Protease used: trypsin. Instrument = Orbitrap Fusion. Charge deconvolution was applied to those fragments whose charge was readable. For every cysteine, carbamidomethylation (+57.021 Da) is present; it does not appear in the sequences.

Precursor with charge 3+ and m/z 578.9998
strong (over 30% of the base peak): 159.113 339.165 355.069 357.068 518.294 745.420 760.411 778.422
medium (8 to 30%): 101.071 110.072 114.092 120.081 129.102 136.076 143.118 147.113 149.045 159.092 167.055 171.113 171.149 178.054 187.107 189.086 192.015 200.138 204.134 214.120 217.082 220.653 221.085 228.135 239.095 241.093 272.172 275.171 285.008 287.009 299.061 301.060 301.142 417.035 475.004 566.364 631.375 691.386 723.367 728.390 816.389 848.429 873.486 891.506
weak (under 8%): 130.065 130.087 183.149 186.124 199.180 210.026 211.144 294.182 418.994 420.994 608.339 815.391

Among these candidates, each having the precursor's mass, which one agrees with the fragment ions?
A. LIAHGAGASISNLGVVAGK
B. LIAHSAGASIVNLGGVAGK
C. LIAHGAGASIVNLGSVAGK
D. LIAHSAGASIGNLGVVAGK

C
Compare the matched b and y ions: 6 for A, 3 for B, 9 for C and 3 for D.

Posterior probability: 0.99
Assigned peaks: 110.072 (immonium H), 129.102 (y(1)-H2O), 130.087 (y(1)-NH3), 147.113 (y(1)), 186.124 (y(2)-H2O), 187.107 (y(2)-NH3), 199.180 (a(2)), 204.134 (y(2)), 228.135 (int VAG), 275.171 (y(3)), 518.294 (y(6)), 631.375 (y(7)), 691.386 (b(8)), 728.390 (y(8)-NH3), 745.420 (y(8)), 760.411 (b(9)-H2O), 778.422 (b(9)), 891.506 (b(10))